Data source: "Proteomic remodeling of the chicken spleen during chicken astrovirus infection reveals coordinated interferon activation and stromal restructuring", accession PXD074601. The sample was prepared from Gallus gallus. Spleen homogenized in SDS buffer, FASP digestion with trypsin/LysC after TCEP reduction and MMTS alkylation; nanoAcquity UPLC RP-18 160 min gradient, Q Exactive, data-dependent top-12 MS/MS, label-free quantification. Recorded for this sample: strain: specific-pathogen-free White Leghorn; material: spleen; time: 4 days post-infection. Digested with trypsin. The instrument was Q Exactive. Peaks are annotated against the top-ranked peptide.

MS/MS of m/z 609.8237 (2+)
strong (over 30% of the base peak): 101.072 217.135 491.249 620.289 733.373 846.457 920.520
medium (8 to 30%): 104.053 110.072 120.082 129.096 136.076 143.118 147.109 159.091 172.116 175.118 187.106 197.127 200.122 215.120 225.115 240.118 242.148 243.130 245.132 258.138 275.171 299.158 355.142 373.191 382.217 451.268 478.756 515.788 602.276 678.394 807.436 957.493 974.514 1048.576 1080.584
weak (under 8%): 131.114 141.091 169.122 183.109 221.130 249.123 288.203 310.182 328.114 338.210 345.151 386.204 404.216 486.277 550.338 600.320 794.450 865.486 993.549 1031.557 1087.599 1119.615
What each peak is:
- 275.171: y2
- 404.216: y3
- 491.249: y4
- 620.289: y5
- 733.373: y6
- 846.457: y7
- 974.514: y8
- 1087.599: y9
- 245.132: b2
- 373.191: b3
- 486.277: b4
- 386.204: y3-H2O
- 602.276: y5-H2O
- 957.493: y8-NH3
- 478.756: y8-H2O^2
- 217.135: a2
- 242.148: LQ internal
- 101.072: Imm-Q
- 104.053: Imm-M
First choice: MLQLIESEQK
P(correct): 0.99
Error: +0.2 ppm
Bond coverage: 8 of 9
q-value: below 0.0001
Protein match: Kinectin (KTN1, Q90631)
Location: 544-553
Species: Gallus gallus
Precursor neutral mass: 1217.633 Da
Looks chimeric with: VAQLEQVYIR [z=2] - y1 175.118, y2 288.203, y3 451.268, y4 550.338, y5 678.394, y6 807.436, y7 920.520, y8 1048.576, y9 1119.615